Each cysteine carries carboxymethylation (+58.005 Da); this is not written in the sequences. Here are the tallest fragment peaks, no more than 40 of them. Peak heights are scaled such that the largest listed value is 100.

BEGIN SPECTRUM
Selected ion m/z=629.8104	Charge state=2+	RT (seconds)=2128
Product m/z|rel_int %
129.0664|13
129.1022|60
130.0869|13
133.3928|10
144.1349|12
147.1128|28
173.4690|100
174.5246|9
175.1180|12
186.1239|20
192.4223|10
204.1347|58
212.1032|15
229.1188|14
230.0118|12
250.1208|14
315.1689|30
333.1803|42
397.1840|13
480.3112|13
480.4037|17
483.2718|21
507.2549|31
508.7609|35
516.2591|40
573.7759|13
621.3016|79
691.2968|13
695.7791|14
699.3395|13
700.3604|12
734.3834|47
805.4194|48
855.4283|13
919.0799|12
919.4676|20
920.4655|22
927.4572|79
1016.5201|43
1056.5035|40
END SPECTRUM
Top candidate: GANPNAINSSTGR
ID confidence: 0.99
Modified residues: none
Precursor mass error: +0.1 ppm
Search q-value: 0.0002
Source protein: Ankyrin repeat and EF-hand domain-containing protein 1 (ANKEF1, Q9NU02)
Protein's organism: Homo sapiens
Order not shown by the fragments: G1-A2, S9-G12
Peak identities: 129.0664 (b2), 175.1180 (y1), 315.1689 (int. INS), 397.1840 (int. ANPN), 507.2549 (y5), 508.7609 (y10 2+), 621.3016 (y6), 734.3834 (y7), 805.4194 (y8), 919.4676 (y9), 920.4655 (y9 isotope), 1016.5201 (y10)

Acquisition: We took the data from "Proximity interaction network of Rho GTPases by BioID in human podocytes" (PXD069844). Biological source: Homo sapiens. Proteolytic enzyme: trypsin. Spectra from Orbitrap Fusion.